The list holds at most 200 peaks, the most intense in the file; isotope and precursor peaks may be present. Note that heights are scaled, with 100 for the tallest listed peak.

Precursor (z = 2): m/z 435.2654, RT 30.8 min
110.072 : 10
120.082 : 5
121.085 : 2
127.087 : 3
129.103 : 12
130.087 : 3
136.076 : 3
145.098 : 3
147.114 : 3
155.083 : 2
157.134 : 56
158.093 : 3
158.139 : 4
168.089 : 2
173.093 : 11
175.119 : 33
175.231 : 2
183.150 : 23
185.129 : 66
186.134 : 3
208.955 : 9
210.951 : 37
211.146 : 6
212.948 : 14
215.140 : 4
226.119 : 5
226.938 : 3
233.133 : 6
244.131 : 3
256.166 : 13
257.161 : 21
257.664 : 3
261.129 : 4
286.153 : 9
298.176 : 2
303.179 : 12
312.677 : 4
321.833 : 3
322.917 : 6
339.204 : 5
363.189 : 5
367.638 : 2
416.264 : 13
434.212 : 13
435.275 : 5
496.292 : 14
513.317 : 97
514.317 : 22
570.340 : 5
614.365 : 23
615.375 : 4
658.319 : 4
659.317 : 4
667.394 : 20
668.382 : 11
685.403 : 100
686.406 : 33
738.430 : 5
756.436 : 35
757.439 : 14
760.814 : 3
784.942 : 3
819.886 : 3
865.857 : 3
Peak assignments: {"145.098": "AT-CO internal", "155.083": "AT-H2O internal", "157.134": "a2", "158.093": "y1-NH3", "158.139": "a2+i", "173.093": "AT internal", "175.119": "y1", "183.150": "PL-CO internal", "185.129": "b2", "186.134": "b2+i", "211.146": "PL internal", "226.119": "AAT-H2O internal", "244.131": "AAT internal", "256.166": "b3", "257.161": "y4^2", "257.664": "y4^2+i", "286.153": "y2-NH3", "303.179": "y2", "339.204": "b4-H2O", "416.264": "y3", "496.292": "y4-NH3", "513.317": "y4", "514.317": "y4+i", "614.365": "y5", "667.394": "y6-H2O", "668.382": "y6-NH3", "685.403": "y6", "686.406": "y6+i", "738.430": "y7-H2O", "756.436": "y7", "757.439": "y7+i"}
Plausible peptides: {"LAATPLQR": 0.99}
Theoretical neutral mass: 868.5131 Da; Precursor error: +3.7 ppm; Intensity explained: 78%; Cleavages seen: 7 of 7; Protein match: Alpha-1,3-mannosyl-glycoprotein 4-beta-N-acetylglucosaminyltransferase C (MGAT4C, Q9UBM8); Taxon: Homo sapiens; Stretches of unproven order: none

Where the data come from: Sample species: Homo sapiens. Fragment ions were generated by HCD.